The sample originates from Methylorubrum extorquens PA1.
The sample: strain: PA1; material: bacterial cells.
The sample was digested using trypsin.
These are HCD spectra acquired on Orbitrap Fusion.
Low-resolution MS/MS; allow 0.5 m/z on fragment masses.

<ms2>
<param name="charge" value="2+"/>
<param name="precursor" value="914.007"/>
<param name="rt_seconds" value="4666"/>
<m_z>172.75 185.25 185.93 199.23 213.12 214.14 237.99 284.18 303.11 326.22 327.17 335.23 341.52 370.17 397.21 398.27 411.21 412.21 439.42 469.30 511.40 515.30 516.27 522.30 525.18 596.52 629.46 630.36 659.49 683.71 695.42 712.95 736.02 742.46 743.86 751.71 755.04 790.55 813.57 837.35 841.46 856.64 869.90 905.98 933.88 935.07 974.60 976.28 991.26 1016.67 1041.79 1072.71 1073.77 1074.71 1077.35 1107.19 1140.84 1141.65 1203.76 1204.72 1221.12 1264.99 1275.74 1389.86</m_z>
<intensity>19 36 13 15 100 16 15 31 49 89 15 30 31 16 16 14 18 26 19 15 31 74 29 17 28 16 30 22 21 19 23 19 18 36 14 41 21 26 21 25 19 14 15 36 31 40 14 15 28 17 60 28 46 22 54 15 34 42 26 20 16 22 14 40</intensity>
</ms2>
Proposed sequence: LVILGGAMGTTALNPDGVK
Posterior probability: 99%
Elemental formula: C80H139N21O25S
Calculated mass: 1825.9972 Da
Matched intensity: 37%
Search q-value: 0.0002
Organism: Methylorubrum extorquens
Residues whose order the peaks leave open: L1-V2, G5-A7, G9-T11, P15-D16, G17-K19
Peak identities: 185.25 a_2; 213.12 b_2; 303.11 y_3; 326.22 b_3; 411.21 a_4; 439.42 b_4; 515.30 y_5; 516.27 y_5+i; 596.52 a_7; 629.46 y_6; 742.46 y_7; 751.71 y_16^2; 813.57 y_8; 905.98 precursor-17^2; 1072.71 y_11; 1203.76 y_12; 1204.72 y_12+i